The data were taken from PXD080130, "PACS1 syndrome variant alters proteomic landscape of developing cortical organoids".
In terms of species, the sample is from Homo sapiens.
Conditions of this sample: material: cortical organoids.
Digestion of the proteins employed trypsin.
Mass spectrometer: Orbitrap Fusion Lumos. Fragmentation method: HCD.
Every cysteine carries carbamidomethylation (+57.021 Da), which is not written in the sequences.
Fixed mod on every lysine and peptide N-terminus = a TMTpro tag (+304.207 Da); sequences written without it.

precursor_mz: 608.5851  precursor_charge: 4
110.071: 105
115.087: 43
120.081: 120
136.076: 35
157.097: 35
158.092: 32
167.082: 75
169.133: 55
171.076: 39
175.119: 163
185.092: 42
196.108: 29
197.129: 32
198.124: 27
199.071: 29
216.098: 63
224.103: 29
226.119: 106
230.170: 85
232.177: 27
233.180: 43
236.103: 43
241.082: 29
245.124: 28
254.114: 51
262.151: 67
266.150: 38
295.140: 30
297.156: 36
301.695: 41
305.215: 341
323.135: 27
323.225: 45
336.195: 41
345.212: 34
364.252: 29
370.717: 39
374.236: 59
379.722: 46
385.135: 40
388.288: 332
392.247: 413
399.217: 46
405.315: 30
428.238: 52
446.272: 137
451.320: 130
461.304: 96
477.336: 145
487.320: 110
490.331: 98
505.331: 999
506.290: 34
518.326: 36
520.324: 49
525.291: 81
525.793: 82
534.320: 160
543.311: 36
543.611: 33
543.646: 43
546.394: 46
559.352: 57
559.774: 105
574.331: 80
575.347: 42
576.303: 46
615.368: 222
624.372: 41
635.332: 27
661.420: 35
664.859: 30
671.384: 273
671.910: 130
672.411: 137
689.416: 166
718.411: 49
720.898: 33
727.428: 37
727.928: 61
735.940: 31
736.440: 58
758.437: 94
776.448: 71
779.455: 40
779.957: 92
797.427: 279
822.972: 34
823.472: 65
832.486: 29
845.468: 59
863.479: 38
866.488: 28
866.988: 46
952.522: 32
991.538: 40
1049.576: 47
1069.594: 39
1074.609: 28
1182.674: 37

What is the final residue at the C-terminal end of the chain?
Arginine, i.e. R.

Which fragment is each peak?
mz,ion
175.119,y1 +R
262.151,y2 +S
446.272,y4 +AI
574.331,y5 +Q
671.384,y6 +P
336.195,y6^2
720.898,y10^2
392.247,b1 +S
505.331,b2 +L
689.416,b4 +PS
776.448,b5 +S
863.479,b6 +S
991.538,b7 +Q
158.092,y1-NH3
245.124,y2-NH3
797.427,y8-H3PO4
399.217,y8-H3PO4^2
615.368,y9-H3PO4^2
671.910,y10-H3PO4^2
735.940,y11-H3PO4^2
779.455,y12-H3PO4^2
822.972,y13-H3PO4^2
866.488,y14-H3PO4^2
487.320,b2-H2O
758.437,b5-H2O
845.468,b6-H2O
364.252,a1
477.336,a2
661.420,a4
157.097,PS-CO internal
167.082,PS-H2O internal
185.092,PS internal
198.124,PQ-CO internal
216.098,SQ internal
226.119,PQ internal
297.156,PQA internal
490.331,KG internal
546.394,LK internal
305.215,whole tag
672.411,y10-H3PO4^2 13C
823.472,y13-H3PO4^2 13C
866.988,y14-H3PO4^2 13C

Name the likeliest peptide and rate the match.
SLPSSSQLKGS[+79.9663]PQAISR
Reliability: very strong

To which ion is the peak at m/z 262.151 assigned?
The ion at m/z 262.151 is y2, corresponding to the last 2 residues (SR), charge 1+.